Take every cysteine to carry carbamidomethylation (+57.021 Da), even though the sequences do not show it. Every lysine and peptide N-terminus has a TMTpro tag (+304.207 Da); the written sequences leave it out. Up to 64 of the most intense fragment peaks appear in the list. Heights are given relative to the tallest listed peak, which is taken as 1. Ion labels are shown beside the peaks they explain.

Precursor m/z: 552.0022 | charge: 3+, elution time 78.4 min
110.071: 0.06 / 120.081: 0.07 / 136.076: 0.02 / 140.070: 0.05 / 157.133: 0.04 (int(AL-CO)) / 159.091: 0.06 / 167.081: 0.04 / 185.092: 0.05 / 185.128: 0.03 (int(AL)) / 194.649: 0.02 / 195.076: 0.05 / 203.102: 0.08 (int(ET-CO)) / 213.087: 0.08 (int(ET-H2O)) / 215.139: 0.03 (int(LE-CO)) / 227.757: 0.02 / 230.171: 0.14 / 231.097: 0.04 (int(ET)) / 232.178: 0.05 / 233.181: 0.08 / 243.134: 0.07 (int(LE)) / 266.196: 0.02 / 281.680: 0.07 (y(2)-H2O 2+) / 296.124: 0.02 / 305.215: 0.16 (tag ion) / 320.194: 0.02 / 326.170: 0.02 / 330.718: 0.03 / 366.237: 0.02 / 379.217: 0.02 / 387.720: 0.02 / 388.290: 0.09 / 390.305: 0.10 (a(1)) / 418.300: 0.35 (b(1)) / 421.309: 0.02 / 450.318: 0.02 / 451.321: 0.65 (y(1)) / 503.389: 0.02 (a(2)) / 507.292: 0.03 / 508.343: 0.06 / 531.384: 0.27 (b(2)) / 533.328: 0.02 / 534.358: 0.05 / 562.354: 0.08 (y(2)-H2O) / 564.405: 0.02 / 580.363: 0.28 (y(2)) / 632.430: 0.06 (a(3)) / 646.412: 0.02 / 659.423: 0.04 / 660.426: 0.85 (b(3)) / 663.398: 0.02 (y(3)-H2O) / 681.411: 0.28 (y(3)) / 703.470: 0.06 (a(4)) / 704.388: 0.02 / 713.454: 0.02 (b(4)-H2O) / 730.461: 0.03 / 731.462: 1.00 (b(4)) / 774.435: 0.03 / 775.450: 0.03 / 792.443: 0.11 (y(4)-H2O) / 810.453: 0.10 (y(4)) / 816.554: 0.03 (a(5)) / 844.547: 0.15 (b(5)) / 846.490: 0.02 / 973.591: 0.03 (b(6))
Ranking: {"ILEALETEK": "secure, 99%"}
Elemental formula: C62[13C]14H130N12[15N]4O23 | Monoisotopic mass: 1652.9846 Da | Mass error: +0.1 ppm | Cleavages seen: 8 of 8 | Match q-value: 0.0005 | Source protein: Kinesin-like protein KIF14 (KIF14, Q15058) | Location: 1050-1058 | Species: Homo sapiens | Precursor neutral mass: 1652.985 Da | Residues the ladder does not order: none

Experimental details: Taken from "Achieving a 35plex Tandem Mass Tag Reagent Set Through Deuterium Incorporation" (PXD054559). The analysed material came from Homo sapiens. Sample details: material: cells. Digested with trypsin. Method used for fragmentation: HCD.